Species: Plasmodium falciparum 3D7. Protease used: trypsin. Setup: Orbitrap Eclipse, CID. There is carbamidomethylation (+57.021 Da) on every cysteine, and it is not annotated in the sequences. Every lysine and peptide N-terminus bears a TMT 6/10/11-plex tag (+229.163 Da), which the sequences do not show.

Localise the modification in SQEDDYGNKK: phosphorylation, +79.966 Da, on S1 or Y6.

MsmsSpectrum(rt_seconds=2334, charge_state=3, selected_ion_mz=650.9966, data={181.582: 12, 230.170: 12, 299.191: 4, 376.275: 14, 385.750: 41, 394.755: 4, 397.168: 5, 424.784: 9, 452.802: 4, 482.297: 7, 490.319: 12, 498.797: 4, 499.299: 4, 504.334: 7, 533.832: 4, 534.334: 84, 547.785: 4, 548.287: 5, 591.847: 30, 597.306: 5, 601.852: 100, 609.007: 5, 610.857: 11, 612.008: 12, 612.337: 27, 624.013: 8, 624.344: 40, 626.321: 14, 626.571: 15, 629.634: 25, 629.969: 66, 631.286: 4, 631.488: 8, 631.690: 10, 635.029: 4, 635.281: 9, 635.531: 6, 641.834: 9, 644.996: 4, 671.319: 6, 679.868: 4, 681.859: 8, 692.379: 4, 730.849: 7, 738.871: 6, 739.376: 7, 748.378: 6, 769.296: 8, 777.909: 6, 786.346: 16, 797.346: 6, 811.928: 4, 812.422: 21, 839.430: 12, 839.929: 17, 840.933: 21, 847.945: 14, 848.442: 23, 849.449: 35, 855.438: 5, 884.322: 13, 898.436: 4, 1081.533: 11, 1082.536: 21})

S1 carries the modification: S(+79.97)QEDDYGNKK. The modification must be on S1, not on Y6, to fit y5++ at 534.334, y6++ at 591.847 and b5+ at 884.322.

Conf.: 0.98
Ion assignments: y5++ = 534.33 | y6++ = 591.85 | b5-H3PO4+ = 786.35 | y1+ = 376.28 | b5+ = 884.32 | tag ion = 230.17 | b4+ = 769.30 | b9-H3PO4++ = 739.38 | b4-H3PO4+ = 671.32 | y9++ = 777.91 | b1+ = 397.17 | y4++ = 452.80 | prec-H2O+++ = 645.00